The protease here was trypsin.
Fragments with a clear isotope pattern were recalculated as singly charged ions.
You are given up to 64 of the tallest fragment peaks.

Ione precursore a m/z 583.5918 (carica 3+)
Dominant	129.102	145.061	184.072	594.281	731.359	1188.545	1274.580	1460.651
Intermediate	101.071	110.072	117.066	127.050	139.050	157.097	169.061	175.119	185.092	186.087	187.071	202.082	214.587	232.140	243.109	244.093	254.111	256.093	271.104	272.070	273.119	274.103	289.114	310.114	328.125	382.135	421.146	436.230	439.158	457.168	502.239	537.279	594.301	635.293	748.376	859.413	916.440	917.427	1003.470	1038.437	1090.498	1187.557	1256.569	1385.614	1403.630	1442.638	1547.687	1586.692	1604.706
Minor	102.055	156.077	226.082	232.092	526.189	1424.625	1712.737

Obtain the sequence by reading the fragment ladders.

The precursor ion (m/z 583.5918, charge 3+) has a neutral mass of 1747.754 Da.

y series, C-terminal end first, starting from the mass of water plus a proton (19.018):
y1 175.119: +156.101 = R
y2 232.140: +57.021 = G
y4 436.230: +204.090 = a gap consistent with F + G
y5 537.279: +101.049 = T
y6 594.301: +57.022 = G
y7 731.359: +137.058 = H
y8 859.413: +128.054 = Q
y9 916.440: +57.027 = G
y10 1003.470: +87.030 = S
y11 1090.498: +87.028 = S
y12 1187.557: +97.059 = P
y13 1274.580: +87.023 = S
y14 1403.630: +129.050 = possibly E
y15 1460.651: +57.021 = G
y16 1547.687: +87.036 = S
y17 1604.706: +57.019 = G
Beyond the last y ion, up to the whole peptide (MH+): 144.05 = a gap consistent with G + S

In the b series, reading runs from the N-terminus and begins at a proton (1.007):
b2 145.061: +144.054 = a gap consistent with G + S
b3 202.082: +57.021 = G
b4 289.114: +87.032 = S

These steps get as far as [144.054 Da]GSG[129.050 Da]SPSSGQHGT[204.090 Da]GR, leaving the gaps open.

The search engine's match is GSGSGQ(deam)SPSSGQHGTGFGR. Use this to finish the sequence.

The gap of 144.054 is GS, calculated 144.053.
The gap of 129.050 is Q(deam), calculated 129.043.
The gap of 204.090 is GF, calculated 204.090.
Total: 1747.751 Da calculated, 1747.754 Da from the precursor.

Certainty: highly likely, 95%
Fragment annotation:
101.071,imm Q
110.072,imm H
117.066,a_2
127.050,b_2-H2O
145.061,b_2
157.097,int SP-CO
175.119,y_1
184.072,b_3-H2O
185.092,int SP
186.087,int GQ
187.071,int GQ(deam)
202.082,b_3
232.092,int SGS
232.140,y_2
256.093,int SGQ(deam)-H2O
271.104,b_4-H2O
273.119,int SGQ
274.103,int SGQ(deam)
289.114,b_4
328.125,b_5-H2O
436.230,y_4
457.168,b_6-H2O
502.239,y_10^2
537.279,y_5
594.281,y_12^2
594.301,y_6
731.359,y_7
859.413,y_8
916.440,y_9
1003.470,y_10
1090.498,y_11
1187.557,y_12
1256.569,y_13-H2O
1274.580,y_13
1385.614,y_14-H2O
1403.630,y_14
1442.638,y_15-H2O
1460.651,y_15
1547.687,y_16
1586.692,y_17-H2O
1604.706,y_17